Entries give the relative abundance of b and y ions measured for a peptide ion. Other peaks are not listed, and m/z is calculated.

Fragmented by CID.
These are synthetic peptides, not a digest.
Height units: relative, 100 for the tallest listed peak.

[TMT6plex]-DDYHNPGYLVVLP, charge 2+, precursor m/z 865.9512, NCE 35
m/z=460.2241, I=1.0 <b2>
m/z=596.2670, I=5.0 <b8++>
m/z=652.8091, I=15.0 <b9++>
m/z=702.3433, I=34.0 <b10++>
m/z=703.4389, I=12.0 <y6>
m/z=751.8775, I=100.0 <b11++>
m/z=760.4603, I=1.0 <y7>
m/z=808.4196, I=64.0 <b12++>
m/z=874.3893, I=5.0 <b5>

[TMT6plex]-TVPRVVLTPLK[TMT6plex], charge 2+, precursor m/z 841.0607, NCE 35
m/z=331.2179, I=17.0 <b1>
m/z=376.2757, I=63.0 <y1>
m/z=430.2863, I=30.0 <b2>
m/z=489.3598, I=6.0 <y2>
m/z=497.8342, I=2.0 <b7++>
m/z=499.8442, I=2.0 <y7++>
m/z=527.3391, I=1.0 <b3>
m/z=548.3580, I=4.0 <b8++>
m/z=586.4125, I=100.0 <y3>
m/z=596.8844, I=1.0 <b9++>
m/z=626.4211, I=42.0 <y9++>
m/z=653.4265, I=5.0 <b10++>
m/z=675.9553, I=20.0 <y10++>
m/z=683.4402, I=12.0 <b4>
m/z=687.4603, I=31.0 <y4>
m/z=782.5086, I=12.0 <b5>
m/z=800.5443, I=25.0 <y5>
m/z=881.5770, I=12.0 <b6>
m/z=899.6127, I=12.0 <y6>
m/z=994.6611, I=21.0 <b7>
m/z=998.6812, I=19.0 <y7>
m/z=1095.7087, I=54.0 <b8>
m/z=1154.7822, I=1.0 <y8>
m/z=1192.7615, I=4.0 <b9>
m/z=1251.8350, I=26.0 <y9>
m/z=1305.8456, I=50.0 <b10>
m/z=1350.9034, I=4.0 <y10>

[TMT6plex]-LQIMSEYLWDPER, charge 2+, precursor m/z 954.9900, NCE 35
m/z=343.2543, I=8.0 <b1>
m/z=401.2143, I=73.0 <y3>
m/z=471.3128, I=17.0 <b2>
m/z=516.2413, I=3.0 <y4>
m/z=584.3969, I=12.0 <b3>
m/z=702.3206, I=4.0 <y5>
m/z=715.4374, I=12.0 <b4>
m/z=802.4694, I=7.0 <b5>
m/z=815.4046, I=4.0 <y6>
m/z=931.5120, I=20.0 <b6>
m/z=978.4680, I=13.0 <y7>
m/z=1094.5753, I=19.0 <b7>
m/z=1107.5105, I=3.0 <y8>
m/z=1194.5426, I=10.0 <y9>
m/z=1207.6594, I=27.0 <b8>
m/z=1325.5830, I=15.0 <y10>
m/z=1393.7388, I=9.0 <b9>
m/z=1438.6671, I=8.0 <y11>
m/z=1508.7656, I=100.0 <b10>
m/z=1566.7257, I=10.0 <y12>
m/z=1734.8611, I=4.0 <b12>

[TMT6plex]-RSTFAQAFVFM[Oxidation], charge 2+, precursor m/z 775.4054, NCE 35
m/z=313.1216, I=11.0 <y2>
m/z=386.2713, I=1.0 <b1>
m/z=412.1901, I=2.0 <y3>
m/z=460.7612, I=10.0 <b6++>
m/z=496.2798, I=25.0 <b7++>
m/z=559.2585, I=2.0 <y4>
m/z=569.8140, I=71.0 <b8++>
m/z=574.3510, I=2.0 <b3>
m/z=619.3481, I=100.0 <b9++>
m/z=630.2956, I=1.0 <y5>
m/z=692.8824, I=39.0 <b10++>
m/z=721.4194, I=8.0 <b4>
m/z=758.3542, I=2.0 <y6>
m/z=792.4565, I=4.0 <b5>
m/z=829.3913, I=2.0 <y7>
m/z=920.5151, I=8.0 <b6>
m/z=991.5522, I=11.0 <b7>
m/z=1138.6206, I=15.0 <b8>
m/z=1237.6891, I=23.0 <b9>
m/z=1384.7574, I=4.0 <b10>

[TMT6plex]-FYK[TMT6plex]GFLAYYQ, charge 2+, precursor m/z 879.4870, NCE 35
m/z=310.1397, I=1.0 <y2>
m/z=377.2386, I=3.0 <b1>
m/z=540.3019, I=2.0 <b2>
m/z=551.3285, I=15.0 <b5++>
m/z=607.8705, I=35.0 <b6++>
m/z=643.3891, I=77.0 <b7++>
m/z=657.3243, I=1.0 <y5>
m/z=724.9208, I=100.0 <b8++>
m/z=804.3926, I=1.0 <y6>
m/z=806.4524, I=72.0 <b9++>
m/z=861.4141, I=4.0 <y7>
m/z=897.5599, I=3.0 <b3>
m/z=954.5813, I=2.0 <b4>
m/z=1101.6498, I=5.0 <b5>
m/z=1214.7338, I=6.0 <b6>
m/z=1218.6720, I=2.0 <y8>
m/z=1285.7709, I=8.0 <b7>
m/z=1381.7354, I=3.0 <y9>
m/z=1448.8342, I=5.0 <b8>
m/z=1611.8976, I=1.0 <b9>

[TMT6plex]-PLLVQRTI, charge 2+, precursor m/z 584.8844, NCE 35
m/z=233.1496, I=7.1 <y2>
m/z=389.2507, I=7.1 <y3>
m/z=440.3070, I=28.6 <b2>
m/z=468.8132, I=100.0 <b6++>
m/z=517.3093, I=14.3 <y4>
m/z=519.3371, I=42.8 <b7++>
m/z=553.3911, I=100.0 <b3>
m/z=616.3777, I=28.6 <y5>
m/z=652.4595, I=46.4 <b4>
m/z=729.4617, I=28.6 <y6>
m/z=780.5181, I=28.6 <b5>
m/z=842.5458, I=14.3 <y7>

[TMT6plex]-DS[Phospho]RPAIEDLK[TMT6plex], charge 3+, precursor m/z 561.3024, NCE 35
m/z=334.6519, I=10.0 <b3++>
m/z=345.1971, I=80.0 <b1>
m/z=376.2757, I=27.0 <y1>
m/z=383.1783, I=1.0 <b4++>
m/z=418.6969, I=8.0 <b5++>
m/z=475.2389, I=20.0 <b6++>
m/z=489.3598, I=61.0 <y2>
m/z=507.8053, I=23.0 <y7++>
m/z=512.1955, I=13.0 <b2>
m/z=539.7602, I=45.0 <b7++>
m/z=585.8558, I=45.0 <y8++>
m/z=597.2737, I=69.0 <b8++>
m/z=604.3867, I=27.0 <y3>
m/z=653.8157, I=15.0 <b9++>
m/z=668.2966, I=7.0 <b3>
m/z=669.3550, I=100.0 <y9++>
m/z=733.4293, I=22.0 <y4>
m/z=765.3494, I=7.0 <b4>
m/z=836.3865, I=1.0 <b5>
m/z=846.5134, I=6.0 <y5>
m/z=917.5505, I=1.0 <y6>
m/z=949.4706, I=2.0 <b6>
m/z=1014.6033, I=19.0 <y7>

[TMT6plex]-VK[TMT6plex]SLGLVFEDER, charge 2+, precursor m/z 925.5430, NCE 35
m/z=304.1616, I=40.0 <y2>
m/z=329.2386, I=4.0 <b1>
m/z=419.1885, I=9.0 <y3>
m/z=528.8627, I=11.0 <b6++>
m/z=539.2824, I=1.0 <y9++>
m/z=548.2311, I=3.0 <y4>
m/z=578.3969, I=16.0 <b7++>
m/z=651.9311, I=9.0 <b8++>
m/z=686.4965, I=20.0 <b2>
m/z=695.2995, I=16.0 <y5>
m/z=716.4524, I=15.0 <b9++>
m/z=761.4274, I=21.0 <y11++>
m/z=773.5286, I=31.0 <b3>
m/z=794.3679, I=8.0 <y6>
m/z=838.4872, I=17.0 <b11++>
m/z=886.6126, I=17.0 <b4>
m/z=907.4520, I=19.0 <y7>
m/z=943.6341, I=8.0 <b5>
m/z=964.4734, I=9.0 <y8>
m/z=1056.7181, I=14.0 <b6>
m/z=1077.5575, I=10.0 <y9>
m/z=1155.7865, I=24.0 <b7>
m/z=1164.5895, I=13.0 <y10>
m/z=1302.8550, I=9.0 <b8>
m/z=1431.8976, I=15.0 <b9>
m/z=1521.8474, I=14.0 <y11>
m/z=1546.9246, I=100.0 <b10>
m/z=1675.9670, I=22.0 <b11>

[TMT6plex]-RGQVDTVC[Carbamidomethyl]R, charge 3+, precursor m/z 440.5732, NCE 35
m/z=175.1190, I=28.4 <y1>
m/z=193.6393, I=2.5 <b1++>
m/z=217.6126, I=1.2 <y3++>
m/z=222.1500, I=3.7 <b2++>
m/z=286.1793, I=7.4 <b3++>
m/z=325.6500, I=1.2 <y5++>
m/z=335.1496, I=12.3 <y2>
m/z=375.1842, I=8.6 <y6++>
m/z=386.2713, I=6.2 <b1>
m/z=393.2270, I=100.0 <b5++>
m/z=434.2180, I=65.4 <y3>
m/z=443.2928, I=6.2 <b2>
m/z=467.7242, I=3.7 <y8++>
m/z=493.2850, I=24.7 <b7++>
m/z=535.2657, I=48.1 <y4>
m/z=571.3514, I=1.2 <b3>
m/z=573.3004, I=29.6 <b8++>
m/z=650.2927, I=21.0 <y5>
m/z=670.4198, I=1.2 <b4>
m/z=749.3610, I=3.7 <y6>
m/z=886.4944, I=1.2 <b6>
m/z=934.4411, I=1.2 <y8>

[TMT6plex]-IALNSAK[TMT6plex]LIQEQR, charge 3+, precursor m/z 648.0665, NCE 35
m/z=303.1775, I=30.0 <y2>
m/z=343.2543, I=9.0 <b1>
m/z=414.2914, I=6.0 <b2>
m/z=432.2201, I=2.0 <y3>
m/z=527.3754, I=5.0 <b3>
m/z=560.2787, I=6.0 <y4>
m/z=572.3560, I=5.0 <y7++>
m/z=578.8763, I=28.0 <b7++>
m/z=607.8746, I=5.0 <y8++>
m/z=635.4184, I=28.0 <b8++>
m/z=673.3628, I=5.0 <y5>
m/z=691.9604, I=35.0 <b9++>
m/z=708.4120, I=7.0 <y10++>
m/z=728.4504, I=3.0 <b5>
m/z=755.9897, I=24.0 <b10++>
m/z=764.9540, I=9.0 <y11++>
m/z=786.4468, I=5.0 <y6>
m/z=799.4875, I=4.0 <b6>
m/z=820.5110, I=100.0 <b11++>
m/z=884.5403, I=28.0 <b12++>

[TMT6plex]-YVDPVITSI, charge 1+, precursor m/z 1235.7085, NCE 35
m/z=393.2336, I=9.0 <b1>
m/z=492.3019, I=14.0 <b2>
m/z=607.3289, I=100.0 <b3>
m/z=629.3868, I=3.0 <y6>
m/z=704.3817, I=6.0 <b4>
m/z=803.4501, I=43.0 <b5>
m/z=916.5341, I=60.0 <b6>
m/z=1017.5818, I=30.0 <b7>
m/z=1104.6139, I=17.0 <b8>

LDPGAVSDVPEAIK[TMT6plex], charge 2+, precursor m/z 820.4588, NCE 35
m/z=376.2757, I=13.0 <y1>
m/z=454.2296, I=6.0 <b5>
m/z=489.3598, I=6.0 <y2>
m/z=544.3135, I=2.0 <y8++>
m/z=553.2980, I=20.0 <b6>
m/z=560.3969, I=3.0 <y3>
m/z=629.3662, I=1.0 <y10++>
m/z=640.3301, I=6.0 <b7>
m/z=689.4395, I=2.0 <y4>
m/z=706.4033, I=100.0 <y12++>
m/z=755.3570, I=10.0 <b8>
m/z=763.9168, I=2.0 <y13++>
m/z=786.4922, I=84.0 <y5>
m/z=854.4254, I=65.0 <b9>
m/z=885.5607, I=13.0 <y6>
m/z=951.4782, I=1.0 <b10>
m/z=1000.5876, I=9.0 <y7>
m/z=1080.5208, I=2.0 <b11>
m/z=1087.6196, I=29.0 <y8>
m/z=1151.5579, I=5.0 <b12>
m/z=1186.6881, I=10.0 <y9>
m/z=1264.6420, I=11.0 <b13>

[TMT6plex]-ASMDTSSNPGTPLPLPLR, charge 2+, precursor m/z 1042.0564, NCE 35
m/z=301.2073, I=4.0 <b1>
m/z=385.2558, I=7.0 <y3>
m/z=388.2393, I=11.0 <b2>
m/z=498.3398, I=1.0 <y4>
m/z=519.2798, I=8.0 <b3>
m/z=595.3926, I=19.0 <y5>
m/z=631.3668, I=1.0 <y12++>
m/z=634.3068, I=100.0 <b4>
m/z=708.4767, I=3.0 <y6>
m/z=735.3544, I=13.0 <b5>
m/z=805.5294, I=53.0 <y7>
m/z=822.3865, I=15.0 <b6>
m/z=906.5771, I=9.0 <y8>
m/z=909.4185, I=14.0 <b7>
m/z=963.5986, I=9.0 <y9>
m/z=1023.4614, I=68.0 <b8>
m/z=1060.6514, I=86.0 <y10>
m/z=1120.5142, I=3.0 <b9>
m/z=1174.6942, I=17.0 <y11>
m/z=1177.5356, I=9.0 <b10>
m/z=1261.7263, I=22.0 <y12>
m/z=1278.5834, I=22.0 <b11>
m/z=1348.7583, I=18.0 <y13>
m/z=1375.6361, I=1.0 <b12>
m/z=1449.8060, I=88.0 <y14>
m/z=1488.7202, I=14.0 <b13>
m/z=1564.8330, I=15.0 <y15>
m/z=1695.8734, I=7.0 <y16>
m/z=1698.8571, I=6.0 <b15>
m/z=1782.9055, I=17.0 <y17>
m/z=1908.9938, I=6.0 <b17>